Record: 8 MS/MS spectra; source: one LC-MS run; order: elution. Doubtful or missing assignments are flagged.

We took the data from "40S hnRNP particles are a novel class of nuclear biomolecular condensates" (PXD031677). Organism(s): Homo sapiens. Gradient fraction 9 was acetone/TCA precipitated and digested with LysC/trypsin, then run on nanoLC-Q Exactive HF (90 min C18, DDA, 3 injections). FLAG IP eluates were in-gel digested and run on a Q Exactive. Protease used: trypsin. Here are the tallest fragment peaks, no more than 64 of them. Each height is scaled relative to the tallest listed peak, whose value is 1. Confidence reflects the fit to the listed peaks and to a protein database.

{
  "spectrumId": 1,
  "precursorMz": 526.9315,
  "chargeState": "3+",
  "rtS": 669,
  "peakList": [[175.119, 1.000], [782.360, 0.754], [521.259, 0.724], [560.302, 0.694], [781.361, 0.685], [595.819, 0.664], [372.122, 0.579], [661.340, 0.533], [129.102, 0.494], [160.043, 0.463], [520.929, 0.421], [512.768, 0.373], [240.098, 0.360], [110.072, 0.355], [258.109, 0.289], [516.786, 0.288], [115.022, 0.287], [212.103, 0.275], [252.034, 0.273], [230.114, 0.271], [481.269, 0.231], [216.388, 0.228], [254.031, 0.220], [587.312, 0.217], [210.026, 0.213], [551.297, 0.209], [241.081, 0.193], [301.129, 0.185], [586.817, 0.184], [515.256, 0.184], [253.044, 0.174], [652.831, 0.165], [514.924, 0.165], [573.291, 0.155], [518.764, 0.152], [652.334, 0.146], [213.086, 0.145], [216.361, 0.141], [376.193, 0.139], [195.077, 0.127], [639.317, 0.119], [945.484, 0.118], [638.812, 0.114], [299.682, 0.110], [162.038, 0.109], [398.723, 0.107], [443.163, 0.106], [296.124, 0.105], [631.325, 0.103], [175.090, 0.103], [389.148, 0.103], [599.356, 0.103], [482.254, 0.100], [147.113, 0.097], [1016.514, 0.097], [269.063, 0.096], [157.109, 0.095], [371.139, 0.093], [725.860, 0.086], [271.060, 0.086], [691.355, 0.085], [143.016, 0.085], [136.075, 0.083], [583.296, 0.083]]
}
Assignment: QEMASASSSQR[+28.0313]GRR
Confidence: tentative, 40%
Lower-ranked matches: QEMASASSSQRGR[+28.0313]R, tentative, 40%; something unlisted, doubtful, 20%
Same sequence; the site is what is uncertain.
Protein's organism: Homo sapiens
Peak labels for the first candidate: 175.12 (y1); 481.27 (y8^2+); 516.79 (y9^2+); 560.30 (y10^2+); 595.82 (y11^2+); 661.34 (y12^2+); 725.86 (y13^2+); 258.11 (b2); 389.15 (b3); 157.11 (y1-18); 551.30 (y10-18^2+); 586.82 (y11-18^2+); 587.31 (y11-17^2+); 652.33 (y12-18^2+); 652.83 (y12-17^2+); 240.10 (b2-18); 241.08 (b2-17); 371.14 (b3-18); 372.12 (b3-17); 443.16 (b4-17); 230.11 (a2); 520.93 (prec-18^3+); 521.26 (prec-17^3+)

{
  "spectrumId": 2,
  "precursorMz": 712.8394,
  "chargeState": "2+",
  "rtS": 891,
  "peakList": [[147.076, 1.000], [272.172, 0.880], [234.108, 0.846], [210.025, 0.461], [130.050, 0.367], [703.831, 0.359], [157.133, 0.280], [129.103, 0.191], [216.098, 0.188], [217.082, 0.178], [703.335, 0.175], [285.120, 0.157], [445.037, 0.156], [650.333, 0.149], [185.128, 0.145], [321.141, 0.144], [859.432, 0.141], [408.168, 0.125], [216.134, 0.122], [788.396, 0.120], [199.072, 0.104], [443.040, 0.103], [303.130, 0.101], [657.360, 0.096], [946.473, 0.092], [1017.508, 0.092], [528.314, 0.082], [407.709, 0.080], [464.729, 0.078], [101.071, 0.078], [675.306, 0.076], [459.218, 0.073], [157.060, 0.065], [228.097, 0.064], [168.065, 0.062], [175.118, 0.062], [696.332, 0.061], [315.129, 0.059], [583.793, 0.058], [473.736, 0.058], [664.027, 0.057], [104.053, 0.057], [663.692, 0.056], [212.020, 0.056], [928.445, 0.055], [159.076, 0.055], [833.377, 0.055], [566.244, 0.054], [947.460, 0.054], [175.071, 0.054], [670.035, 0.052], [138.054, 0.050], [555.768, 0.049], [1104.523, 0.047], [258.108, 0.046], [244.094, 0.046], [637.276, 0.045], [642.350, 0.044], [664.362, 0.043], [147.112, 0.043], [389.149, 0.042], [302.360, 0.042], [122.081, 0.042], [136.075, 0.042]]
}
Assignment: ALSKQEMASASSSQ
Confidence: confident, 99%
Formula: C56H97N17O24S; Monoisotopic mass: 1423.6613 Da; Backbone bonds with an ion: 10 of 13
Peak labels: 147.08 (y1); 234.11 (y2); 321.14 (y3); 408.17 (y4); 566.24 (y6); 637.28 (y7); 185.13 (b2); 528.31 (b5); 657.36 (b6); 788.40 (b7); 859.43 (b8); 946.47 (b9); 473.74 (b9^2+); 1017.51 (b10); 1104.52 (b11); 130.05 (y1-17); 216.10 (y2-18); 217.08 (y2-17); 303.13 (y3-18); 928.45 (b9-18); 464.73 (b9-18^2+); 157.13 (a2); 703.83 (prec-18^2+); 157.06 (SS-18 internal); 159.08 (AS internal); 175.07 (SS internal); 216.13 (SK internal); 258.11 (QE internal); 389.15 (QEM internal); 101.07 (imm Q); 104.05 (imm M)

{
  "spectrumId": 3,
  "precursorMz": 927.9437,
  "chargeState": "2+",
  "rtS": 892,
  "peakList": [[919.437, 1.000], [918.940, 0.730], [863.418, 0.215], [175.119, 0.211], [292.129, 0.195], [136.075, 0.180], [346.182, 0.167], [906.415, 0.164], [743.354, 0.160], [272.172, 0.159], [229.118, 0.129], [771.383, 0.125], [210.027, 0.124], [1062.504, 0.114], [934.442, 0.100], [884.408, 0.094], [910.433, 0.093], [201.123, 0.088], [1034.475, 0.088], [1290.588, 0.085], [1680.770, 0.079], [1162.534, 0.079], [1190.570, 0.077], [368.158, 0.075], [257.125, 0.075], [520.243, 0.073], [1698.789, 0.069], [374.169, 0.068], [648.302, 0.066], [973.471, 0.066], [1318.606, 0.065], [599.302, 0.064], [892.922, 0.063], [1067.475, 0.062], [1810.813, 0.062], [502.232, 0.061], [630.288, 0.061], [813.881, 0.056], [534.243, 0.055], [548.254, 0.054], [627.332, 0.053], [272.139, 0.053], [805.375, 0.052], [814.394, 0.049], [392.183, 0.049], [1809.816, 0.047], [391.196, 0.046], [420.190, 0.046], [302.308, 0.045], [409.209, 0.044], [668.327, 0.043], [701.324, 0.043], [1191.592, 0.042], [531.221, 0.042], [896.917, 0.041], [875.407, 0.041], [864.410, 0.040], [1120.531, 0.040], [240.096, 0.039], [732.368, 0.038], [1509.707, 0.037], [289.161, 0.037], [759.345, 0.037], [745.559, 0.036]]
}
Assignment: EVYQQQQYGSGGR[+28.0313]GNR
Confidence: fairly confident, 85%
Lower-ranked matches: something unlisted, doubtful, 15%
Formula: C77H119N27O27; Monoisotopic mass: 1853.8769 Da; Backbone bonds with an ion: 9 of 15; Protein's organism: Homo sapiens
Peak labels: 175.12 (y1); 289.16 (y2); 346.18 (y3); 668.33 (y12^2+); 732.37 (y13^2+); 813.88 (y14^2+); 863.42 (y15^2+); 229.12 (b2); 392.18 (b3); 520.24 (b4); 648.30 (b5); 1067.48 (b8); 1509.71 (b13); 1680.77 (b15); 272.14 (y2-17); 627.33 (y6-17); 771.38 (y8-17); 934.44 (y9-17); 1062.50 (y10-17); 1190.57 (y11-17); 1318.61 (y12-17); 805.38 (y14-17^2+); 374.17 (b3-18); 502.23 (b4-18); 630.29 (b5-18); 201.12 (a2); 918.94 (prec-18^2+); 919.44 (prec-17^2+); 257.13 (QQ internal); 292.13 (YQ internal); 391.20 (VYQ internal); 420.19 (YQQ internal); 136.08 (imm Y)

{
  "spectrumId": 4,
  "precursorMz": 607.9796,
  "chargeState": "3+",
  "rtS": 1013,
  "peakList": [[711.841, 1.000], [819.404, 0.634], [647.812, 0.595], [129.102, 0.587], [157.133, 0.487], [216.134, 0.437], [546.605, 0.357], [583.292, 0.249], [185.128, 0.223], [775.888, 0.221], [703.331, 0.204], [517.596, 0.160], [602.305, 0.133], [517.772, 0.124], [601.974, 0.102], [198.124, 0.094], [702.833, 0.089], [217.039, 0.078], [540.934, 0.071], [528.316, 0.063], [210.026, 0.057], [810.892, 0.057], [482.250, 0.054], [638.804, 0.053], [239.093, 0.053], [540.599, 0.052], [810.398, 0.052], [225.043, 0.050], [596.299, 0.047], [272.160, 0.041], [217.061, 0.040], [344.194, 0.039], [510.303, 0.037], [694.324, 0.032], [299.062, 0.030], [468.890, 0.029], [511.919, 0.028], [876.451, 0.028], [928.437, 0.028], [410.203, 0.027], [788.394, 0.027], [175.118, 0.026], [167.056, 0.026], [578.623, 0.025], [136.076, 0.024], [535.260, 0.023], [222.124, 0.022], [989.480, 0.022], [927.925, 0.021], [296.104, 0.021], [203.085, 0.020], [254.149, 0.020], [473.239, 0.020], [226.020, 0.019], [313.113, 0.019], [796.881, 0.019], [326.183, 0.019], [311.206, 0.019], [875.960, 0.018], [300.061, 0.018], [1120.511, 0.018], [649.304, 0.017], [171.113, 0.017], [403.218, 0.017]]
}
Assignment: ALSKQEMASASSSQR[+28.0313]GR
Confidence: fairly confident, 85%
Lower-ranked matches: something unlisted, doubtful, 15%
Formula: C72H128N26O27S; Monoisotopic mass: 1820.9163 Da; Backbone bonds with an ion: 12 of 16
Peak labels: 175.12 (y1); 403.22 (y7^2+); 876.45 (y8); 482.25 (y9^2+); 517.77 (y10^2+); 583.29 (y11^2+); 647.81 (y12^2+); 711.84 (y13^2+); 775.89 (y14^2+); 517.60 (y14^3+); 819.40 (y15^2+); 546.61 (y15^3+); 875.96 (y16^2+); 185.13 (b2); 272.16 (b3); 528.32 (b5); 788.39 (b7); 596.30 (b12^2+); 473.24 (y9-18^2+); 638.80 (y12-18^2+); 702.83 (y13-18^2+); 703.33 (y13-17^2+); 810.40 (y15-18^2+); 810.89 (y15-17^2+); 254.15 (b3-18); 510.30 (b5-18); 157.13 (a2); 601.97 (prec-18^3+); 602.31 (prec-17^3+); 198.12 (SK-18 internal); 203.09 (MA internal); 216.13 (SK internal); 326.18 (SKQ-18 internal); 344.19 (SKQ internal)

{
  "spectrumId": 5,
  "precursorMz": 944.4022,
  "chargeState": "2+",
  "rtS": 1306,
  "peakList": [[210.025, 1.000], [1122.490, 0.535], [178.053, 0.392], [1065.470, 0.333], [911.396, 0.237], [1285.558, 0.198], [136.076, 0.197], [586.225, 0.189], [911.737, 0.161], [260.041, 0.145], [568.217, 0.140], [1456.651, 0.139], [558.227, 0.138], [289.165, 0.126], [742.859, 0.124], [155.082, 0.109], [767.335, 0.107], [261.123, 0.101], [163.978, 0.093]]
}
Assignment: GPYGGGNYGPGGSGGSGGYGGR
Confidence: fairly confident, 90%
Formula: C79H110N26O29; Monoisotopic mass: 1886.7932 Da; Backbone bonds with an ion: 7 of 21; Protein's organism: Homo sapiens
Peak labels: 289.17 (y3); 767.34 (y9); 911.40 (y11); 1065.47 (y13); 1122.49 (y14); 1285.56 (y15); 155.08 (b2); 586.23 (b7-17); 261.12 (PY internal); 136.08 (imm Y)

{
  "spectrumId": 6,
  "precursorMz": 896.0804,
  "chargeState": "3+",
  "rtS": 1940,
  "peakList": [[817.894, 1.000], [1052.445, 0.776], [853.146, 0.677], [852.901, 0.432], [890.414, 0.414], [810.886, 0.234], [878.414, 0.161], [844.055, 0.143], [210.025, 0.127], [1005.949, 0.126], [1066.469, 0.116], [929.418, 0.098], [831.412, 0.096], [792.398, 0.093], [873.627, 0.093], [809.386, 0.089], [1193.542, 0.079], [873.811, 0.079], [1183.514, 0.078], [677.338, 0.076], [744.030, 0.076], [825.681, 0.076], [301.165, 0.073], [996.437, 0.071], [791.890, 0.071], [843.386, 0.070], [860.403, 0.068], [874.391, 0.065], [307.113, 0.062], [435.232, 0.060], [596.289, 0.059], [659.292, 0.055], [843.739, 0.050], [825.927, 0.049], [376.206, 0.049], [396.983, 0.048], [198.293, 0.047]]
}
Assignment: SGRGGNFGFGDSR[+14.0157]GGGGNFGPGPGSNFR
Confidence: doubtful, 25%
Lower-ranked matches: SGRGGNFGFGD[+14.0157]SRGGGGNFGPGPGSNFR, doubtful, 5%; something unlisted, leaning, 70%
Same sequence; the site is what is uncertain.
Peak labels for the first candidate: 677.34 (y6); 831.41 (y8); 817.89 (y17^2+); 1193.54 (y25^2+); 301.17 (b3); 809.39 (y17-17^2+); 659.29 (b7-17); 890.41 (prec-17^3+)

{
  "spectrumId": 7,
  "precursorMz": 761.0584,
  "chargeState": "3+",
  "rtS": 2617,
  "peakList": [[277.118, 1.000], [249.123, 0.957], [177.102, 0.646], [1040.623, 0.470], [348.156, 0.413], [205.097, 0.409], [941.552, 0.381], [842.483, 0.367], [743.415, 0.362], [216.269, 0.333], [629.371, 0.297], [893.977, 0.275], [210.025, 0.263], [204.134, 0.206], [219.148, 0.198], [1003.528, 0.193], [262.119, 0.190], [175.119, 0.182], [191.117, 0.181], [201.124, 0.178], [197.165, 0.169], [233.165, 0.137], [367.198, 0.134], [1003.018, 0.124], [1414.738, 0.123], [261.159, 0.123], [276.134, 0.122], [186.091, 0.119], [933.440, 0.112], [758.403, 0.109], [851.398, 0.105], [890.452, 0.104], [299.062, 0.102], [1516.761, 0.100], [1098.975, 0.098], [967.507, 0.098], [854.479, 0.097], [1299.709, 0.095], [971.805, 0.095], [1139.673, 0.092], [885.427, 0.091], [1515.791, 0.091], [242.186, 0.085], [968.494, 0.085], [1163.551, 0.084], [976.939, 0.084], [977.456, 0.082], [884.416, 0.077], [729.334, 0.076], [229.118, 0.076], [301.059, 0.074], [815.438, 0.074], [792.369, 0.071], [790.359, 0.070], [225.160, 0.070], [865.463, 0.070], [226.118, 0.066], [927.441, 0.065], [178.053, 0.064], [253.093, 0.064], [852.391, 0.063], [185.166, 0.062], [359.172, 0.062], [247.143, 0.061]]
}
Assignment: FEAFGTLTDC[+57.0215]VVVVNPQTKR
Confidence: confident, 99%
Formula: C101H161N27O31S; Monoisotopic mass: 2280.1573 Da; Backbone bonds with an ion: 14 of 19; Protein's organism: Homo sapiens
Peak labels: 175.12 (y1); 629.37 (y5); 743.42 (y6); 842.48 (y7); 941.55 (y8); 1040.62 (y9); 1139.67 (y10); 1299.71 (y11); 1414.74 (y12); 1515.79 (y13); 758.40 (y13^2+); 865.46 (y15^2+); 893.98 (y16^2+); 967.51 (y17^2+); 1003.02 (y18^2+); 277.12 (b2); 348.16 (b3); 249.12 (a2); 177.10 (FG-28 internal); 205.10 (FG internal); 226.12 (PQ internal); 276.13 (AFG internal); 359.17 (C[+57.0215]VV internal)

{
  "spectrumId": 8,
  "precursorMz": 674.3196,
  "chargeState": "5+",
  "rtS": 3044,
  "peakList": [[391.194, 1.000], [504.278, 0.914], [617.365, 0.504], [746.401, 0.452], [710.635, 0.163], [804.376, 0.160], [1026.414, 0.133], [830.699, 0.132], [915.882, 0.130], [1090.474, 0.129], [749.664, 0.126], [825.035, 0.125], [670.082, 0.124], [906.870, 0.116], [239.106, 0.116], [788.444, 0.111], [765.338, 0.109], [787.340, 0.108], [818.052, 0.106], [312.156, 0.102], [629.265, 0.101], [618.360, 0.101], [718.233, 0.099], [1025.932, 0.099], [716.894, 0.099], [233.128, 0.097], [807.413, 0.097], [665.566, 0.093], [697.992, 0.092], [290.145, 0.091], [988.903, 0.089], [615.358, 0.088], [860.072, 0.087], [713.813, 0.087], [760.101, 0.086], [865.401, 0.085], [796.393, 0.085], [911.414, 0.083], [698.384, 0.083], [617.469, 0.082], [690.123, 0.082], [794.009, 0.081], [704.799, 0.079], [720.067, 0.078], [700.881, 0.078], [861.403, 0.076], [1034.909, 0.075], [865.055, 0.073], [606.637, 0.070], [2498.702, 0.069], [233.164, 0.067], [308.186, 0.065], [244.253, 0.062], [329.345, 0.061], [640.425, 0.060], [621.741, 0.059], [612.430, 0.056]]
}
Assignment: EDTEEHHLRDYFEEYGKIDTIEIITDR as its M+1 isotope
Confidence: doubtful, 35%
Lower-ranked matches: something unlisted, leaning, 65%
Peak labels: 290.15 (y2); 391.19 (y3); 504.28 (y4); 617.37 (y5); 746.40 (y6); 915.88 (b14^2+); 1025.93 (b16^2+); 704.80 (b11-17^2+); 906.87 (b14-18^2+); 988.90 (b15-17^2+)